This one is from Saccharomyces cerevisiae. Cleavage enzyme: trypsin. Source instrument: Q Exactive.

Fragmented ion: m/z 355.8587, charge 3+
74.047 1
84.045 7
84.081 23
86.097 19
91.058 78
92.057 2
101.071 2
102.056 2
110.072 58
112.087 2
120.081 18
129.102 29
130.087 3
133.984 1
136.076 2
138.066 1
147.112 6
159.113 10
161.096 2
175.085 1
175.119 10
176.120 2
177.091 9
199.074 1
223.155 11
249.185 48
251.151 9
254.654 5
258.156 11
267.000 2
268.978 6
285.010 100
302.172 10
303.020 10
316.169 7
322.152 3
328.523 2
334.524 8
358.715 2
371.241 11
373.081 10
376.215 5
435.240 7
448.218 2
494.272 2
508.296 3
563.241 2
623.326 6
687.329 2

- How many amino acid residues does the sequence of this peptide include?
  Residue count: 8.

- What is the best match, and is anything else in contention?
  {"HIKDHLM[+15.9949]R": "near certain"}

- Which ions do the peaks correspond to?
  y1 175.119, y2 322.152, y3 435.240, y5 687.329, b2 251.151, b4 494.272, b5^2 316.169, y2-CH4SO 258.156, y3-CH4SO 371.241, y5-CH4SO 623.326, a2 223.155, precursor-CH4SO^3 334.524, immonium K-NH3 84.081, immonium L/I 86.097, immonium H 110.072, immonium R-NH3 112.087